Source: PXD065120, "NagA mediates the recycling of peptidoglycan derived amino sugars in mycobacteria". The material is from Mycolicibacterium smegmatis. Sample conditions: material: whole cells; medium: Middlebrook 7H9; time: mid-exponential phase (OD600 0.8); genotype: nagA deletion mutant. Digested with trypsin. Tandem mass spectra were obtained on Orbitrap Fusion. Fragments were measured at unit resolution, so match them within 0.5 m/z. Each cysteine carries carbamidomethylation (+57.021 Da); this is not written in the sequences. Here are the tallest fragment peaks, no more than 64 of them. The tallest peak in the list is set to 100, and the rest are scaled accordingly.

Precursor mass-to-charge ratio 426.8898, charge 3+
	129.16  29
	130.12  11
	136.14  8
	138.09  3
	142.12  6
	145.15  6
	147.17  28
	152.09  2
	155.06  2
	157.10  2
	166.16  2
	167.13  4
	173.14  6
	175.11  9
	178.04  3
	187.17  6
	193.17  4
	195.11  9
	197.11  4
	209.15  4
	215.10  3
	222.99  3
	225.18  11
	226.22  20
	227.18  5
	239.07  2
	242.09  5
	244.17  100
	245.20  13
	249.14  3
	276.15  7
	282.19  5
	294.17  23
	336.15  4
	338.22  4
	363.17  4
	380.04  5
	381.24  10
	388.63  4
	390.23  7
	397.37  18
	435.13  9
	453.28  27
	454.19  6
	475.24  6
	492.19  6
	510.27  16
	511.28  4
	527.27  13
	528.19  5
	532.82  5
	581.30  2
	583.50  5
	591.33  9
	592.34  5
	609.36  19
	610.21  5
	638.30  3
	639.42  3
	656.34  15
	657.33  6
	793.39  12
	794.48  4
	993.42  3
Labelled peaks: 175.11 [y1 +R], 152.09 [y2²⁺ +Q], 390.23 [y3 +S], 527.27 [y4 +H], 656.34 [y5 +E], 793.39 [y6 +H], 397.37 [y6²⁺], 993.42 [y8 +SL], 532.82 [y9²⁺ +A], 583.50 [y10²⁺ +T], 215.10 [b2 +IT], 157.10 [y1-H2O], 510.27 [y4-NH3], 638.30 [y5-H2O], 197.11 [b2-H2O], 511.28 [y4-NH3 M+1], 528.19 [y4 M+1], 657.33 [y5 M+1], 794.48 [y6 M+1]
Match: ITASLHEHSQR
Assignment confidence: secure, 99%
Not ruled out: -
PTMs: none | Mass error: -0.1 ppm | Explained intensity: 23% | Backbone bonds with an ion: 9 of 10 | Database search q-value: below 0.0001 | From protein: Aminoglycoside phosphotransferase (MSMEG_0270, A0QP47) | Location: 133-143 | Species: Mycolicibacterium smegmatis | Neutral mass: 1277.648 Da